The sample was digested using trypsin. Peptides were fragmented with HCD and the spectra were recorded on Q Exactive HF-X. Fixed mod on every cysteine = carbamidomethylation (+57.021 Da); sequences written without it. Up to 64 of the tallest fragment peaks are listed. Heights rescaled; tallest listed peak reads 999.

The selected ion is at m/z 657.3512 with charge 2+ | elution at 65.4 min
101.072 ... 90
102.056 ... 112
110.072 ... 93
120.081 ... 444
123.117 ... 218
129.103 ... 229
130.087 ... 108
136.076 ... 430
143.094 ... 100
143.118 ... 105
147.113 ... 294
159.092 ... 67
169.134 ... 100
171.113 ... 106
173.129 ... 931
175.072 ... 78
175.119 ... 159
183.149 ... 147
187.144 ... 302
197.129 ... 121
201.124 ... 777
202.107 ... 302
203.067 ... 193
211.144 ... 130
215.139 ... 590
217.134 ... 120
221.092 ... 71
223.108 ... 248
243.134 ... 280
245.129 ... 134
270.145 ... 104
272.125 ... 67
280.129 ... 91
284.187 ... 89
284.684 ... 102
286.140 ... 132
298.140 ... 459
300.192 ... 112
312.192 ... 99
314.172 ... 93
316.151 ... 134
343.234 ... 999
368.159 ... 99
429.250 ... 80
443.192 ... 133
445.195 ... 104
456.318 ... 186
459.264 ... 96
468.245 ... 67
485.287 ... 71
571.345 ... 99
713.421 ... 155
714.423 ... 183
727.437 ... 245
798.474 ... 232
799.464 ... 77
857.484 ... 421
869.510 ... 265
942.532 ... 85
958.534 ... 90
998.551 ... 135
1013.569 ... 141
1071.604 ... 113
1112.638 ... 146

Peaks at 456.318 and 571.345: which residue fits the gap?
The interval measures 115.027 and matches aspartate (D), residue mass 115.027.

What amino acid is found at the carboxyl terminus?
K, that is, lysine.

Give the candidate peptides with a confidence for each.
DSLEAAGVDIPVK - firm

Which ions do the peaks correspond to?
147.11 is y1 | 343.23 is y3 | 456.32 is y4 | 571.35 is y5 | 727.44 is y7 | 798.47 is y8 | 869.51 is y9 | 998.55 is y10 | 203.07 is b2 | 316.15 is b3 | 445.20 is b4 | 129.10 is y1-H2O | 130.09 is y1-NH3 | 298.14 is b3-H2O | 175.07 is a2 | 272.13 is int(EAA) | 314.17 is int(LEA) | 102.06 is Imm-E